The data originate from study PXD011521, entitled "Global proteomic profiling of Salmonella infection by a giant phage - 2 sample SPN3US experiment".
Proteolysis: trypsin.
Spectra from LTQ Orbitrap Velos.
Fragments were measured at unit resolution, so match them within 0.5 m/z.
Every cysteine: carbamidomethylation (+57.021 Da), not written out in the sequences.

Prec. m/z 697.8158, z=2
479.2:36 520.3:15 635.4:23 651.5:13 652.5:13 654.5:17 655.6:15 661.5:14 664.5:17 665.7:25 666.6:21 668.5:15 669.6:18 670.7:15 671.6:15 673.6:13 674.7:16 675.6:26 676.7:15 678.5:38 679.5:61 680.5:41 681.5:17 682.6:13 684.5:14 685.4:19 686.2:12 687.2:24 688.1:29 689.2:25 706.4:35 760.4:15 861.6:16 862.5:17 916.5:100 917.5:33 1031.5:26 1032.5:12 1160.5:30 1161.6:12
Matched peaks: y4 520.3, y5 +D 635.4, y6 +A 706.4, y8 +PI 916.5, y9 +D 1031.5, y10 +Q(deam) 1160.5, y11^2+ +M(ox) 654.5, b4 479.2, b7 +PIA 760.4, y8 isotope 917.5, y9 isotope 1032.5, y10 isotope 1161.6
Top hit: SM(ox)Q(deam)DPIADMLTR 95%
PTMs: oxidation on M2 and deamidation on Q3 | Chemical formula: C56H95N15O22S2 | Monoisotopic mass: 1393.6218 Da | Share of listed intensity explained: 38% | Backbone bonds with an ion: 7 of 11 | Neutral mass: 1393.617 Da